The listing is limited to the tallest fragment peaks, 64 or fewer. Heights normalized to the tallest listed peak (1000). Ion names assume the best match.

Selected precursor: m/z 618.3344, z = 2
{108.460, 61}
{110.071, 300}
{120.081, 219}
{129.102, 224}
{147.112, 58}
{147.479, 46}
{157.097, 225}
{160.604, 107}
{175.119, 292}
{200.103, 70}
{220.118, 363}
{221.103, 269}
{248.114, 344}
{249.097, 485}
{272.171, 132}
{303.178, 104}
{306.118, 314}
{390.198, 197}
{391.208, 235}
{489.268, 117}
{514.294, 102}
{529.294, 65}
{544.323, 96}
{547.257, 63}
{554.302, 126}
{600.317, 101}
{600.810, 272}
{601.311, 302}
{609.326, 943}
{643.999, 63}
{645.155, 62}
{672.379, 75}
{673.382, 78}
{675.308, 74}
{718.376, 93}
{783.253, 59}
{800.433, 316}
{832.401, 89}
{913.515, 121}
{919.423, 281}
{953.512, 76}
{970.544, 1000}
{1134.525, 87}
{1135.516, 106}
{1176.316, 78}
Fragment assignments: {"175.12": "y1 +R", "303.18": "y2 +Q", "544.32": "y4 +LQ", "672.38": "y5 +Q", "800.43": "y6 +Q", "913.52": "y7 +L", "970.54": "y8 +G", "554.30": "y9++ +H", "953.51": "y8-NH3", "248.11": "b2-H2O", "249.10": "b2-NH3", "306.12": "b3-NH3", "547.26": "b5-NH3", "675.31": "b6-NH3", "609.33": "p-H2O++", "110.07": "immonium H"}
Sequences that fit:
- QHGLQQLQQR, confident, 99%
Molecular formula: C51H86N20O16 | Calculated monoisotopic mass: 1234.6531 Da | Matched intensity: 53% | Backbone bonds with an ion: 8 of 9 | Source protein: Zinc finger MYND domain-containing protein 12 (ZMYND12, Q9H0C1) | Location: 74-83 | Species: Homo sapiens | Observed mass: 1234.654 Da | Order taken from the database: L7-Q8

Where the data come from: The sample analysed here came from Homo sapiens. Recorded for this sample: material: ejaculated spermatozoa. The proteins underwent trypsin digestion. The technique used to fragment the peptides was HCD.